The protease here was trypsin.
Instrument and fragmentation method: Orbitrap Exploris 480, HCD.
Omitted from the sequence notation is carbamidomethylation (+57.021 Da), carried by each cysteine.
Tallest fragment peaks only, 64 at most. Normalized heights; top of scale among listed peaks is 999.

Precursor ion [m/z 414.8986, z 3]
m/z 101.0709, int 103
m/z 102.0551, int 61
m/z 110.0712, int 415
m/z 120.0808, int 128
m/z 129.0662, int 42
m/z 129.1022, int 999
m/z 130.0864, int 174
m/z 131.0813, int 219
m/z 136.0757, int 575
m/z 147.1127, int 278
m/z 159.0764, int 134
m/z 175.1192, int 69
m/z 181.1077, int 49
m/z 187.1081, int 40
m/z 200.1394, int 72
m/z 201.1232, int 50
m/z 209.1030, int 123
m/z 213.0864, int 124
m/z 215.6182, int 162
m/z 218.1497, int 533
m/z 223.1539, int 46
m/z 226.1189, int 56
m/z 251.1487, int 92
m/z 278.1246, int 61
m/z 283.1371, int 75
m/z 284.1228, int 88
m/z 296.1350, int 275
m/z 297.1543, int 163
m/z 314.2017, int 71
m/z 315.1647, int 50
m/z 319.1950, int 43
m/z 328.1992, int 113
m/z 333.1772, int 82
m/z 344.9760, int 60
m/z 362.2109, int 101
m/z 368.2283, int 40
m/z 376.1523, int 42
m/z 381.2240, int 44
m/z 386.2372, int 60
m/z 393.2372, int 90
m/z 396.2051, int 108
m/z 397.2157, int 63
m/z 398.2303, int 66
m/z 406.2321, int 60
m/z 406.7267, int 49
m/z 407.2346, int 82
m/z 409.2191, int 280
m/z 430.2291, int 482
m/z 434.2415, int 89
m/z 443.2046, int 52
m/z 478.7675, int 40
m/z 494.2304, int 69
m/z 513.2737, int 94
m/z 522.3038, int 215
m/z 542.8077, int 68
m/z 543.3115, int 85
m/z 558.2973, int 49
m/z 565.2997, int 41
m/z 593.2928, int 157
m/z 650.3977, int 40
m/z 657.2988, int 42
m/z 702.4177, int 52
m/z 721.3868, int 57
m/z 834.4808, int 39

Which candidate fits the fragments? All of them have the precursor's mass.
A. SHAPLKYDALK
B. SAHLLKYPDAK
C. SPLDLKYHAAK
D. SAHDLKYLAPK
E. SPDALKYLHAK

B, peptide SAHLLKYPDAK. The b and y ions that match come to 2 for A, 15 for B, 4 for C, 4 for D and 3 for E.

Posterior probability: 99%
Assignments: 110.0712 is imm H; 129.1022 is y1-H2O; 130.0864 is y1-NH3; 131.0813 is a2; 136.0757 is imm Y; 147.1127 is y1; 159.0764 is b2; 181.1077 is internal AH-CO; 200.1394 is y2-H2O; 201.1232 is y2-NH3; 209.1030 is internal AH; 213.0864 is internal PD; 215.6182 is y4(2+); 218.1497 is y2; 223.1539 is internal HL-CO; 251.1487 is internal HL; 278.1246 is b3-H2O; 284.1228 is internal PDA; 296.1350 is b3; 315.1647 is y3-H2O; 333.1772 is y3; 362.2109 is y9(3+); 376.1523 is internal YPD; 381.2240 is a4; 398.2303 is b7-H2O(2+); 407.2346 is b7(2+); 409.2191 is b4; 430.2291 is y4; 513.2737 is b9(2+); 522.3038 is b5; 542.8077 is y9(2+); 543.3115 is y9(2+) iso1; 593.2928 is y5; 650.3977 is b6; 721.3868 is y6